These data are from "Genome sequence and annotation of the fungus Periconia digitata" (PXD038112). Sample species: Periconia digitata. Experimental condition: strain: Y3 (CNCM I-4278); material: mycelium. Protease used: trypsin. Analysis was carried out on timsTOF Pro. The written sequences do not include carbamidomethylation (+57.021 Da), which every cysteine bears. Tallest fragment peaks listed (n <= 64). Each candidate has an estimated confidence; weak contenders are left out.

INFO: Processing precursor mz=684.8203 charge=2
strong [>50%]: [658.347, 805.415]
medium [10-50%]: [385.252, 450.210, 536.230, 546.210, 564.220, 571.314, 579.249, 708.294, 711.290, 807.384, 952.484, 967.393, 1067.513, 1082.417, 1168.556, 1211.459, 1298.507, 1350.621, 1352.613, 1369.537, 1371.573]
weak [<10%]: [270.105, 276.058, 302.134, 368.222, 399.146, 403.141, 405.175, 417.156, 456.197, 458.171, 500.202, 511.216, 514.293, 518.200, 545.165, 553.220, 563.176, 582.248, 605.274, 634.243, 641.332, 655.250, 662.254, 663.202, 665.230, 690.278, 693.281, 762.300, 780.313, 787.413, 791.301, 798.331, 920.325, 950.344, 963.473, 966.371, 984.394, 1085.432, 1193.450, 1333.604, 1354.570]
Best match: AETDFFSGEPLR
Reliability: 99%
Other candidates: none found
Calculated mass: 1367.6357 Da
Mass error: -7.1 ppm
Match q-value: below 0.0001
Protein: Vacuolar protein 8 (PDIGIT_LOCUS14429, A0A9W4US99)
Protein positions: 47-58
Precursor neutral mass: 1367.626 Da
Assignments:
302.134: b(3)
368.222: y(3)-17
385.252: y(3)
399.146: b(4)-18
417.156: b(4)
511.216: int TDFF
514.293: y(4)
536.230: a(5)
546.210: b(5)-18
564.220: b(5)
571.314: y(5)
641.332: y(6)-17
658.347: y(6)
693.281: b(6)-18
711.290: b(6)
780.313: b(7)-18
787.413: y(7)-18
798.331: b(7)
805.415: y(7)
952.484: y(8)
966.371: b(9)-18
984.394: b(9)
1067.513: y(9)
1168.556: y(10)